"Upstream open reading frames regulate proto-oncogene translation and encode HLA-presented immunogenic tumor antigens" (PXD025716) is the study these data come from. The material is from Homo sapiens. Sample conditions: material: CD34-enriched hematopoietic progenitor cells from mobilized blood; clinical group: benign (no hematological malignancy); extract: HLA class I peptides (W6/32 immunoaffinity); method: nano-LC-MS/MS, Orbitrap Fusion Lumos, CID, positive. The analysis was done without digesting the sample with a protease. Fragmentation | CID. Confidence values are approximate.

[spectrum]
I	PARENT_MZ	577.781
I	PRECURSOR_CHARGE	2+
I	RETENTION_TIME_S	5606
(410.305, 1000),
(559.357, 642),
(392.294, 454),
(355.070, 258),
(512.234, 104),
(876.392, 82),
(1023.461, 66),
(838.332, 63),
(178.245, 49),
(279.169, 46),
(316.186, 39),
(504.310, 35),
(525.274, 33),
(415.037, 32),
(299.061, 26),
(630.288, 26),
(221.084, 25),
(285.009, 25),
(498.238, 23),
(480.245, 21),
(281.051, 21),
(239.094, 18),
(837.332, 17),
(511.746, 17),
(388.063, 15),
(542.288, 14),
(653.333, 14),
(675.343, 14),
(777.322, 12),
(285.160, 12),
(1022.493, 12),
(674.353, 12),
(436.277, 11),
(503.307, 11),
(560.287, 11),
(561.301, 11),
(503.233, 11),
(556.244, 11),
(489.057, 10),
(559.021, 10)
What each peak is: [(279.17, "y2 +FL"), (525.27, "y4 +M(+15.99)V"), (653.33, "y5 +Q"), (630.29, "b5"), (777.32, "b6 +M(+15.99)"), (876.39, "b7 +V"), (1023.46, "b8 +F")]
Match: SLDWQM(+15.99)VFL
Match probability: 90%
Mods: oxidation on M6; Matched intensity: 8%; Protein match: Beta-adrenergic receptor kinase 1 (GRK2, P25098); Position in protein: 455-463; Species: Homo sapiens; Residues whose order the peaks leave open: S1-W4